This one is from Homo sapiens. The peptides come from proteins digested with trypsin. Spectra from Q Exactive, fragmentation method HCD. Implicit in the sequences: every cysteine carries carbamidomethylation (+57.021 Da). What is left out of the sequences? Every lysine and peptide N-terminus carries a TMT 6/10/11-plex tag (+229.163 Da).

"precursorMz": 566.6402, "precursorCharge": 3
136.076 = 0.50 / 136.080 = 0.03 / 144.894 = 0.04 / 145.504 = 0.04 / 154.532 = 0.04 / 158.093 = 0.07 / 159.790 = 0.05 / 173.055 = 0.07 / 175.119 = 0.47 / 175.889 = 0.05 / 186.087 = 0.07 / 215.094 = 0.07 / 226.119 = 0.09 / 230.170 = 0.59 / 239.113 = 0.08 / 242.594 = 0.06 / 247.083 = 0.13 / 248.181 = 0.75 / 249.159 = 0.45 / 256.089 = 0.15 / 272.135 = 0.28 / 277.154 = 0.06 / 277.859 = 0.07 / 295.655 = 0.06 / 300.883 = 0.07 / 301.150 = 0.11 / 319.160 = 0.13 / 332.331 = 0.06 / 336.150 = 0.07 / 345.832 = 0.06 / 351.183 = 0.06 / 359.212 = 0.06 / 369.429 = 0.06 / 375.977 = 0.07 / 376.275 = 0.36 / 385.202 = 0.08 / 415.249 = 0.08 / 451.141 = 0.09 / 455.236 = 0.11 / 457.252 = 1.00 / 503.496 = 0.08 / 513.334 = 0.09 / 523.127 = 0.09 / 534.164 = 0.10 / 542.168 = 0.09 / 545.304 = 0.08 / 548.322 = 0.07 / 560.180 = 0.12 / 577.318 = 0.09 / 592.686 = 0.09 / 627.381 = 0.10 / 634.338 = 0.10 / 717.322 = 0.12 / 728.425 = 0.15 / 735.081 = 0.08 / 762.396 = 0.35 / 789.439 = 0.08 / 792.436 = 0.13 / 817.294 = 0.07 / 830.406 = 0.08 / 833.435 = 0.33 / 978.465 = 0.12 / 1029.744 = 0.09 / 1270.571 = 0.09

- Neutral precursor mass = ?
  (m/z − 1.00728) × 3 = 1696.899 Da.

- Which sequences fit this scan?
    EAFGQAHTNHK [0.99]

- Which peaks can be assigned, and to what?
  cleaved tag: 230.17
b1: 359.21
y1: 376.28
y2: 513.33
b3: 577.32
y3: 627.38
b4: 634.34
y4: 728.43
b5: 762.40
b6: 833.44

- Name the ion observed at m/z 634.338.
  That peak, m/z 634.338, is b4: the first 4 residues (EAFG), charge 1+.

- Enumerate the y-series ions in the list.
  y1, y2, y3 and y4.